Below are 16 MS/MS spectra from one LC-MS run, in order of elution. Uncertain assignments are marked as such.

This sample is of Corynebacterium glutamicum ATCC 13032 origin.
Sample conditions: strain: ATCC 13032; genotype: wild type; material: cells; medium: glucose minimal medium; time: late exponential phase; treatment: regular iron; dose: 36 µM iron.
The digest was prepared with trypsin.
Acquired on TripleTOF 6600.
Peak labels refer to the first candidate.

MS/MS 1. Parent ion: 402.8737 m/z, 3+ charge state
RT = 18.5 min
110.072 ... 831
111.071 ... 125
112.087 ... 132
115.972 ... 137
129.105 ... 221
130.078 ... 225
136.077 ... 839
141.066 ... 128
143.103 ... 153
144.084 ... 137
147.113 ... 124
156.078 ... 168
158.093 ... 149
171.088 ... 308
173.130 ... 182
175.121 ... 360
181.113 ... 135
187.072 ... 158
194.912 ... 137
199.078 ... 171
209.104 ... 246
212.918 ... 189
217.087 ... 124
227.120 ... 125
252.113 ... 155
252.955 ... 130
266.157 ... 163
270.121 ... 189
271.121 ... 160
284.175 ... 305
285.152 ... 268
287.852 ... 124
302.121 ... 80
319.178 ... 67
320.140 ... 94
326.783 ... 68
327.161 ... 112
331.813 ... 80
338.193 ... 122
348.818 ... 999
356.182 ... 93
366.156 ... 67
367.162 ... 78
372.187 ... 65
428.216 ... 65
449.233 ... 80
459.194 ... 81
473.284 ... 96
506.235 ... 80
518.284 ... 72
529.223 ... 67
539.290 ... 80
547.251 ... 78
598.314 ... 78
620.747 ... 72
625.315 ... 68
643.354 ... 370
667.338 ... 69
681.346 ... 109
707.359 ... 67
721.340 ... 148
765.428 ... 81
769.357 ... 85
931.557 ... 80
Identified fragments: none made
Rank 1: no confident match
Precursor neutral mass: 1205.599 Da

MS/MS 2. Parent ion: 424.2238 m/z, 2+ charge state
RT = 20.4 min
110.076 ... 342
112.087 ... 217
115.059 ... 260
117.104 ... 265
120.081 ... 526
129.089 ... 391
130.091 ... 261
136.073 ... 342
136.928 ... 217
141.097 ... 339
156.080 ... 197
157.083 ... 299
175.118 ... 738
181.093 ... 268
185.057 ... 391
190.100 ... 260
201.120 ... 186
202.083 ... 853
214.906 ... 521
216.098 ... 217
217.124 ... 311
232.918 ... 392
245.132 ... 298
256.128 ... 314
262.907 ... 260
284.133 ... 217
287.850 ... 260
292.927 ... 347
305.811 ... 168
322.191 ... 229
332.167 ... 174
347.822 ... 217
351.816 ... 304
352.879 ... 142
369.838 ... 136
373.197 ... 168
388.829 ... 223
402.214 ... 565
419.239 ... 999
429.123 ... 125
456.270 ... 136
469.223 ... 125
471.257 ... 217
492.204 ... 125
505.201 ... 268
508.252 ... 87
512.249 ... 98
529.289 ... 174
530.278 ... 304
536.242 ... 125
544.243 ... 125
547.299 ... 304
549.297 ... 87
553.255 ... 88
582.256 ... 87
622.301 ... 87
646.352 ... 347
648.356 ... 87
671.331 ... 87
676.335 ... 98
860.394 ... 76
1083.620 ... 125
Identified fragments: y1 = 175.118, y2 = 322.191, y3 = 419.239, y4 = 547.299, b2 = 202.083, y3-NH3 = 402.214, y4-H2O = 529.289, y4-NH3 = 530.278, b2-NH3 = 185.057, b5-H2O = 508.252, immonium R-NH3 = 112.087, immonium F = 120.081
Rank 1: SNVQPFR (confidence 0.85); else none of these (confidence 0.15)
Modifications: none
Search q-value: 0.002
Source protein: PLP-dependent aminotransferases (Cgl2599, Q8NMH4)
Residues: 10-16
Precursor neutral mass: 846.433 Da

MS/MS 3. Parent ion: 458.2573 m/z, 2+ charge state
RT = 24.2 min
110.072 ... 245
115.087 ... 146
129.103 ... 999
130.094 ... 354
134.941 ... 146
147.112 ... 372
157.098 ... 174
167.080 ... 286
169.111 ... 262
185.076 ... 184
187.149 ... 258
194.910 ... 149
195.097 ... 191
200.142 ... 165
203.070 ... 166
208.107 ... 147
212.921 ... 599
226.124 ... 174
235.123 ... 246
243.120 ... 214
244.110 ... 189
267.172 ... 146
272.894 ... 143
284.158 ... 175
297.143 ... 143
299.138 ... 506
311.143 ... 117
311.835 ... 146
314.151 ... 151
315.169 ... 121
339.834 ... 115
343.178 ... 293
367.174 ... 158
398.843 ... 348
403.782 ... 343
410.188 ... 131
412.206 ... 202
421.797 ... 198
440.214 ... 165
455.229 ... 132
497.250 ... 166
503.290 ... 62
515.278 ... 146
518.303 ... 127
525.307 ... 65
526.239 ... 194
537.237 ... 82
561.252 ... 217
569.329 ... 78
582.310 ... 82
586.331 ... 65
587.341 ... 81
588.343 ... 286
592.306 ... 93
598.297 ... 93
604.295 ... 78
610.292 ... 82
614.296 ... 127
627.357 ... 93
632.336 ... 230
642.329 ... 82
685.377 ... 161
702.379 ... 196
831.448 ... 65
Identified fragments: none made
Rank 1: no reliable match
Precursor neutral mass: 914.500 Da

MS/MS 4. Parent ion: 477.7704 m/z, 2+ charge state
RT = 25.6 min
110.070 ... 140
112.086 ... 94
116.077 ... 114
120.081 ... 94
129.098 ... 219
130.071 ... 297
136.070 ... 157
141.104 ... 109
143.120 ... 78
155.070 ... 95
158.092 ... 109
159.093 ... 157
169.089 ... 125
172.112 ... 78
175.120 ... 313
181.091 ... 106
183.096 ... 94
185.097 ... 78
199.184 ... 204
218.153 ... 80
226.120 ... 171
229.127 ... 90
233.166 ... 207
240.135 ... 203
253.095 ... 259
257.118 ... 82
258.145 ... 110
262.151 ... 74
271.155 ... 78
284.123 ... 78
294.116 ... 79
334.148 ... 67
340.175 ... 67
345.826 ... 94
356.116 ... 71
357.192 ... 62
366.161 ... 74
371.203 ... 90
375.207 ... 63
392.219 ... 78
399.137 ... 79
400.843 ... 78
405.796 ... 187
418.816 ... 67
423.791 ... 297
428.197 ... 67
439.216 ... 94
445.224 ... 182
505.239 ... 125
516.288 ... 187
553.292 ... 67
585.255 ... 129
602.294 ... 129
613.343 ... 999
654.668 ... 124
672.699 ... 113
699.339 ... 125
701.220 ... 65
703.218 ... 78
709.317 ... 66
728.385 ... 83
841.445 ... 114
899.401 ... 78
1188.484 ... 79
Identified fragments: y1 = 175.120, y5 = 516.288, y6 = 613.343, y8 = 841.445, y1-NH3 = 158.092, y2-NH3 = 229.127, y3-NH3 = 357.192, a2 = 199.184, int. PAA = 240.135, int. DPA = 284.123, immonium R-NH3 = 112.086
Rank 1: ILDPAAQAR (confidence 0.75); else none of these (confidence 0.25)
Precursor neutral mass: 953.526 Da

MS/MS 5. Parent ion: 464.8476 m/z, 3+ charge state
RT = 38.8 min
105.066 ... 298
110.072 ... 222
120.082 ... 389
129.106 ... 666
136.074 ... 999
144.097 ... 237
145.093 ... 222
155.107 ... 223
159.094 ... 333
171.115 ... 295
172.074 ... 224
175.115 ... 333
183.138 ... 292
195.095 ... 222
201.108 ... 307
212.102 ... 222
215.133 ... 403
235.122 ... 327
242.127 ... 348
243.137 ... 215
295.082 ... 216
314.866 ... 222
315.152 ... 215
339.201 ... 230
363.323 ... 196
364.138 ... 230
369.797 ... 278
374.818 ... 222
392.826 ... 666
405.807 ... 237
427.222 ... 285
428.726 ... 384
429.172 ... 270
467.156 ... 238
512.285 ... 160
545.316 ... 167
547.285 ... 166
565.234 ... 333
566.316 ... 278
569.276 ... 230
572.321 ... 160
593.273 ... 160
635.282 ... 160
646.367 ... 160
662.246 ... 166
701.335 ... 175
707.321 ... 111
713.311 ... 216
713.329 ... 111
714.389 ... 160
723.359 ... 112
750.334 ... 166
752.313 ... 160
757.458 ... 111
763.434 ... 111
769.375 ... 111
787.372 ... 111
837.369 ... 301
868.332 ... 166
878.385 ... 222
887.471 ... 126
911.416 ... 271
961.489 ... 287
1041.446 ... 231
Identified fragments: none made
Rank 1: none found
Precursor neutral mass: 1391.521 Da

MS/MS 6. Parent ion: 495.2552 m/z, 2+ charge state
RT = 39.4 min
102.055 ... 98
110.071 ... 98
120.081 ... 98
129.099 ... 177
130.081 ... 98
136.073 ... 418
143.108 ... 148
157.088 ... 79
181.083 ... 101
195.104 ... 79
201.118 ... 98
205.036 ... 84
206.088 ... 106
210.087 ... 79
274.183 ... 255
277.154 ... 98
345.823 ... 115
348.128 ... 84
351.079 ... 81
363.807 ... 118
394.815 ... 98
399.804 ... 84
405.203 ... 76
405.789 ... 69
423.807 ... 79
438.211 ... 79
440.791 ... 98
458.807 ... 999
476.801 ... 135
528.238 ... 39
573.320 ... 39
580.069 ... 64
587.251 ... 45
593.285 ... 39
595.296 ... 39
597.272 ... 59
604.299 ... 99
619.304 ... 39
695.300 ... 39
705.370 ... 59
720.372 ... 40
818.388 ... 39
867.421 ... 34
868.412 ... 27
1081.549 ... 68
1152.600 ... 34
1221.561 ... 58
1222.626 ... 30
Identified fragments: none made
Rank 1: none found
Precursor neutral mass: 988.496 Da

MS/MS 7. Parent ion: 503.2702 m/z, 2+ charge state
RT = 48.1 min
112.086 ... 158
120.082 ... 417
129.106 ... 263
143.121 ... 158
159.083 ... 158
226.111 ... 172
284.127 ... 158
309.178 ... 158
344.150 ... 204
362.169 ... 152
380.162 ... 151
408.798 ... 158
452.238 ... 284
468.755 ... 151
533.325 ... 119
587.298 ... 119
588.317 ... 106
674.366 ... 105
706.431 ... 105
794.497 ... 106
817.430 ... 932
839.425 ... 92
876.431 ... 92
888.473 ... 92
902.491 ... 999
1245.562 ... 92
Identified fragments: none made
Rank 1: no peptide assigned
Precursor neutral mass: 1004.526 Da

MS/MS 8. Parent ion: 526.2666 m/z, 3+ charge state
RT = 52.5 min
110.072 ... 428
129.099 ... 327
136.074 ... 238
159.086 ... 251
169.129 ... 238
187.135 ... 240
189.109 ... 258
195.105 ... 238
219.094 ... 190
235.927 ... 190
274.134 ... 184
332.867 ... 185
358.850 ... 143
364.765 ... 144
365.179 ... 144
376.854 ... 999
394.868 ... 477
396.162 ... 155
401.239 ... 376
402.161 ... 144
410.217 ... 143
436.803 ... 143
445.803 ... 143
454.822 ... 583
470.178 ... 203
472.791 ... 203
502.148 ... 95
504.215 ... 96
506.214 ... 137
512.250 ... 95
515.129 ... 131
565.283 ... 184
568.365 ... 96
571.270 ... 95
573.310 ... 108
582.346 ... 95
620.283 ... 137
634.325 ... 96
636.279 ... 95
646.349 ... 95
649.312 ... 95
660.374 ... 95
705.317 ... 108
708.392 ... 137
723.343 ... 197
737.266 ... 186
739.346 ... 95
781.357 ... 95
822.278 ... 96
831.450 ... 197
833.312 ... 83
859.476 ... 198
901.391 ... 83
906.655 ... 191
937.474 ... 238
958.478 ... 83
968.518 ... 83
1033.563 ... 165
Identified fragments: none made
Rank 1: not identified
Precursor neutral mass: 1575.778 Da

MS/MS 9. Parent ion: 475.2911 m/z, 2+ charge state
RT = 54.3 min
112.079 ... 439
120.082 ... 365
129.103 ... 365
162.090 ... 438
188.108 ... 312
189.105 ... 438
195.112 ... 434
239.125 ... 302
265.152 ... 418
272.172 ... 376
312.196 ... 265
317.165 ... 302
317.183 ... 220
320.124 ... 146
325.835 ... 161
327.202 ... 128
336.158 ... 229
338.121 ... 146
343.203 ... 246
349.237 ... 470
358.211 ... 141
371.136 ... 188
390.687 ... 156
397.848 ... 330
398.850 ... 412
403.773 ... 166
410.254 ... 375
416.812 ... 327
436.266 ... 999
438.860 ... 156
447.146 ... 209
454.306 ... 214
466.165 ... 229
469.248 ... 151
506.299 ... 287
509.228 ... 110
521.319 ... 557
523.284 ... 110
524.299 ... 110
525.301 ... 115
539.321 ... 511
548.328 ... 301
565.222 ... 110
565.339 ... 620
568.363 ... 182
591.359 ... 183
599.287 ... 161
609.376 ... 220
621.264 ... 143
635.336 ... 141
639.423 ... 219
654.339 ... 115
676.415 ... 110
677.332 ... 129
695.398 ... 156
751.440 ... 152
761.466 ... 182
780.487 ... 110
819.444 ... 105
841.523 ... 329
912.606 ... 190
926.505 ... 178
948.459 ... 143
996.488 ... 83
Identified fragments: none made
Rank 1: no peptide assigned
Precursor neutral mass: 948.568 Da

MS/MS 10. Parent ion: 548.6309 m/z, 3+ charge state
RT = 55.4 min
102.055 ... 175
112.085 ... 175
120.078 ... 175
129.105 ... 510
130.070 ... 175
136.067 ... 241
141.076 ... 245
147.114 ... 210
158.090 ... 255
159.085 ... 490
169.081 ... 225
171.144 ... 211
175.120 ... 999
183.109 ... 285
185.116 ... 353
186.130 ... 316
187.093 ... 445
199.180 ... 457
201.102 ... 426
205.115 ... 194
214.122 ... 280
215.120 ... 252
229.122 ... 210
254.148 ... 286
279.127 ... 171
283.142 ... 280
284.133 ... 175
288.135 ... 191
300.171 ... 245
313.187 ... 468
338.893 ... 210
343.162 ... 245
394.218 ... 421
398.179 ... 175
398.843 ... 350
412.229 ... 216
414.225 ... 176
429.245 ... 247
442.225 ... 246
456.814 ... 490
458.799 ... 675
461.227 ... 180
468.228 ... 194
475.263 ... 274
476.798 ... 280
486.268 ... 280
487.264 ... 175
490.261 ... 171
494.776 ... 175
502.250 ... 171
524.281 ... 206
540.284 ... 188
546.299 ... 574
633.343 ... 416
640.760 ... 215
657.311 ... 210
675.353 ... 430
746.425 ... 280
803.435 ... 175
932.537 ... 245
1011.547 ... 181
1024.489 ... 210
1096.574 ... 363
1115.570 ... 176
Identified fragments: y1 = 175.120, y4 = 475.263, y5 = 546.299, y6 = 675.353, b3 = 313.187, y1-NH3 = 158.090, b5-NH3 = 524.281, immonium E = 102.055
Rank 1: VVNVEVTDLEAQTAR (confidence 0.70); else none of these (confidence 0.30)
Precursor neutral mass: 1642.871 Da

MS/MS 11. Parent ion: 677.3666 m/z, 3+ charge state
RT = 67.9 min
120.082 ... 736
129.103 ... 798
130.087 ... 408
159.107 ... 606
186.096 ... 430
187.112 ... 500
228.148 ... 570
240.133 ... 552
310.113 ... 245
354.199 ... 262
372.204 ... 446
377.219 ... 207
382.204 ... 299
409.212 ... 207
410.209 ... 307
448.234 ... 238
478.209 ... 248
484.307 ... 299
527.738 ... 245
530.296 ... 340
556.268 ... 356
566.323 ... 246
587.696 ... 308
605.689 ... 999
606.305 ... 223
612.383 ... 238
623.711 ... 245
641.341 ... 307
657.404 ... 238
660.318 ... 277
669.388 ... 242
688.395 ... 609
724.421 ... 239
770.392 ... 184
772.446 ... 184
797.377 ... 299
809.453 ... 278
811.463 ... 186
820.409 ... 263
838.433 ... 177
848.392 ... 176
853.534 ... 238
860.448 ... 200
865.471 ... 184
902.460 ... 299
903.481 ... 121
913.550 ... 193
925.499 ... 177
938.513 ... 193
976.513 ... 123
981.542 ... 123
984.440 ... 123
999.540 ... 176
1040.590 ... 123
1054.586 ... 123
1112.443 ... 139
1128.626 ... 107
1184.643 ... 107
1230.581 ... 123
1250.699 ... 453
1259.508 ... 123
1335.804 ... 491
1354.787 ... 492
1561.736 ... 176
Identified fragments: none made
Rank 1: unknown
Precursor neutral mass: 2029.078 Da

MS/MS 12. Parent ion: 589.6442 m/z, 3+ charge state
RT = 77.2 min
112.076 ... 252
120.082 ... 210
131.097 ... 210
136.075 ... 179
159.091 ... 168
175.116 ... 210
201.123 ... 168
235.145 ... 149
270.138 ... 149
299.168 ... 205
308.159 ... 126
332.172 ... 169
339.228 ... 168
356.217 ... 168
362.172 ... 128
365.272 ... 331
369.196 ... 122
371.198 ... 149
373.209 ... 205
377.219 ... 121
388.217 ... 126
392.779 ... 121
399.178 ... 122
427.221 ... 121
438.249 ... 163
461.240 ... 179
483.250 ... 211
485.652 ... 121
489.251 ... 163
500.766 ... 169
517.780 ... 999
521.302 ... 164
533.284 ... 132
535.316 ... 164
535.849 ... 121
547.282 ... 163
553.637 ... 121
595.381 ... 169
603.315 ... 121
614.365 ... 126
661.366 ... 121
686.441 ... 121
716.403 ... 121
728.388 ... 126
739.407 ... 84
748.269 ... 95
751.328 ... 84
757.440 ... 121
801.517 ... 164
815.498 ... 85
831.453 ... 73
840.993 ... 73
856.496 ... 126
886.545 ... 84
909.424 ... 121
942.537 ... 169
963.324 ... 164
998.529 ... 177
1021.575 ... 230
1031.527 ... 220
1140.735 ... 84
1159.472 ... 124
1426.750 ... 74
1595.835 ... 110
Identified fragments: none made
Rank 1: not identified
Precursor neutral mass: 1765.911 Da

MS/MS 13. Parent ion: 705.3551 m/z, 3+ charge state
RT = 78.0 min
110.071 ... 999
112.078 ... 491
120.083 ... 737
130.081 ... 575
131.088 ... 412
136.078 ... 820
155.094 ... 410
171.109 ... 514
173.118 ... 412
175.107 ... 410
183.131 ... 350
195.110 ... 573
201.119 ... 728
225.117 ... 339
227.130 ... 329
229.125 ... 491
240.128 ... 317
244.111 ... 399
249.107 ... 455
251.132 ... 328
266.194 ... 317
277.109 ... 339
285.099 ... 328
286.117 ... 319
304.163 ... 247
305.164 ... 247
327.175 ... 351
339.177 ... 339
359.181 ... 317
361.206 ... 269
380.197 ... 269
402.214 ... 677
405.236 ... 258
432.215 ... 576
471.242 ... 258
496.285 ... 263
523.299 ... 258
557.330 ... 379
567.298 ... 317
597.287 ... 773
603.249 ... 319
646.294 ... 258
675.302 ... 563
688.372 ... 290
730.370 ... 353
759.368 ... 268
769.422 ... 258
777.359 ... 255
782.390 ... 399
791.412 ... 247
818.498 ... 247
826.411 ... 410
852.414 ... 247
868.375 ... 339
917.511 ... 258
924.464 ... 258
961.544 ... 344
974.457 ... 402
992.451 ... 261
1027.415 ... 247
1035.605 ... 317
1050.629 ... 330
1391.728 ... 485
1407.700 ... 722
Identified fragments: none made
Rank 1: no reliable match
Precursor neutral mass: 2113.043 Da

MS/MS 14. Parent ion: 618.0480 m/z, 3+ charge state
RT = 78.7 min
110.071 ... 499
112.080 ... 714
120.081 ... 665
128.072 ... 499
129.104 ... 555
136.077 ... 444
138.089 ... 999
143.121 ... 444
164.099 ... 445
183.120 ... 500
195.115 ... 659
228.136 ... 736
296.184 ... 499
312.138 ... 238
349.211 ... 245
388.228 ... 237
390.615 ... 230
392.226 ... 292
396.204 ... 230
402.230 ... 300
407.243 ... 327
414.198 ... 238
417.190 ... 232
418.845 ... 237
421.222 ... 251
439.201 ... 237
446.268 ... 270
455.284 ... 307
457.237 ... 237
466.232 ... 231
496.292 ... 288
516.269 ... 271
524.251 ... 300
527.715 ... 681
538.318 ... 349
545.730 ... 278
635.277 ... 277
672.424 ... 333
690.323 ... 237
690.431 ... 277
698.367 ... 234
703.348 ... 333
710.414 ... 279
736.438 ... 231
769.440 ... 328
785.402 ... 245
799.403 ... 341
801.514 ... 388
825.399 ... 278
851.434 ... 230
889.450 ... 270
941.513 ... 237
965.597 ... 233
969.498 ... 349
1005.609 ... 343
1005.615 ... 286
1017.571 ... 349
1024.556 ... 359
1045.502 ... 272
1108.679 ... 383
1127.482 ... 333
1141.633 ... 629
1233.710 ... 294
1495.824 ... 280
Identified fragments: none made
Rank 1: unidentified
Precursor neutral mass: 1851.122 Da

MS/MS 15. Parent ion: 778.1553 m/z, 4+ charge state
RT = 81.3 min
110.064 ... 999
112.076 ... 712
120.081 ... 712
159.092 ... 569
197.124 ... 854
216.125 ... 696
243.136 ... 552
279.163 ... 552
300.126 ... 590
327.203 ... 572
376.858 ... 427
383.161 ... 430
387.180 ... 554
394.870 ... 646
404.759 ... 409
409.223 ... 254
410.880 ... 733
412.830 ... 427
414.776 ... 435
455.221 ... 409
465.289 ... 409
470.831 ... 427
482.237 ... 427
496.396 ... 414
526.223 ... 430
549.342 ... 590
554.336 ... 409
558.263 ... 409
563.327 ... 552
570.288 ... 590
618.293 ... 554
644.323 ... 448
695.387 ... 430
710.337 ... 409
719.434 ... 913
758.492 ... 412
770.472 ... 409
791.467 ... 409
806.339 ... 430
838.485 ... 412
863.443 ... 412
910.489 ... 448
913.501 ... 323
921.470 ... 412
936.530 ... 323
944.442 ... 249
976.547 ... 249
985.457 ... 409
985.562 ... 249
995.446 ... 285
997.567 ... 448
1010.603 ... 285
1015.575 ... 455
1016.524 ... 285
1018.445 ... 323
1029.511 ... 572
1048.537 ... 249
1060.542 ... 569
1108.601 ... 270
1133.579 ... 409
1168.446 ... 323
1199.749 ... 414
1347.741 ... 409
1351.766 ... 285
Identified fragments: none made
Rank 1: unknown
Precursor neutral mass: 3108.592 Da

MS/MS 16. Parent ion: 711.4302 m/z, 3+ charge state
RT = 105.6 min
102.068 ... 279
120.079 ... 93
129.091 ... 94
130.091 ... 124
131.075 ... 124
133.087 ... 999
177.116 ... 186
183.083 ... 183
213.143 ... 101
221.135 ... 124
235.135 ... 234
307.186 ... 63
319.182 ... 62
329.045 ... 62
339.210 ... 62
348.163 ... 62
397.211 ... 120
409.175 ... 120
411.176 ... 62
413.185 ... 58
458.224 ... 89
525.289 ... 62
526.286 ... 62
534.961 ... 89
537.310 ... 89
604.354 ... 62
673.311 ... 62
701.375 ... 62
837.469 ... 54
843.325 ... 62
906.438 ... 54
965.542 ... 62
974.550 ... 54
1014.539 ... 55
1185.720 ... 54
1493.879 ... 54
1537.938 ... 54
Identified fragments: none made
Rank 1: no peptide assigned
Precursor neutral mass: 2131.269 Da